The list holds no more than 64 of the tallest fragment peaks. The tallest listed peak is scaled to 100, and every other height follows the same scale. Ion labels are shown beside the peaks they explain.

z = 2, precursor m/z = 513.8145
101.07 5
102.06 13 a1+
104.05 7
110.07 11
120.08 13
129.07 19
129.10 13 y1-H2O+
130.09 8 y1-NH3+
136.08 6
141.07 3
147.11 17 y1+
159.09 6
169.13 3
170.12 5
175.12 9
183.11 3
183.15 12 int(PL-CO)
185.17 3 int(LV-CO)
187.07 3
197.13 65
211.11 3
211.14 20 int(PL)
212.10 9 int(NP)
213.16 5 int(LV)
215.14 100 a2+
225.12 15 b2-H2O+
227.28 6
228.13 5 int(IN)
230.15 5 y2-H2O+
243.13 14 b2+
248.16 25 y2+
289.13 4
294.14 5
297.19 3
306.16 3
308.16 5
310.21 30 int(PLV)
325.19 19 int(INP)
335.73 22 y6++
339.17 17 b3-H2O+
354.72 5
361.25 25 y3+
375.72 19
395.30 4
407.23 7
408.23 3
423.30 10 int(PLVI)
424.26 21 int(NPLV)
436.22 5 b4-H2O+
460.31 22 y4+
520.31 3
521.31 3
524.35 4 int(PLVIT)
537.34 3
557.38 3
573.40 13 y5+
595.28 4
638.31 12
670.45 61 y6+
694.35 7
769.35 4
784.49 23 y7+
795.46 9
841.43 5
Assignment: EINPLVITK [0.99]
Modified residues: none | Molecular formula: C47H83N11O14 | Calculated mass: 1025.6121 Da | Bond coverage: 7 of 8 | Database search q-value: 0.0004 | Precursor neutral mass: 1025.614 Da | Termini: one end was not made by the enzyme | Stretches of unproven order: E1-I2

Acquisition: Cleavage enzyme: trypsin. The fragments were produced by HCD.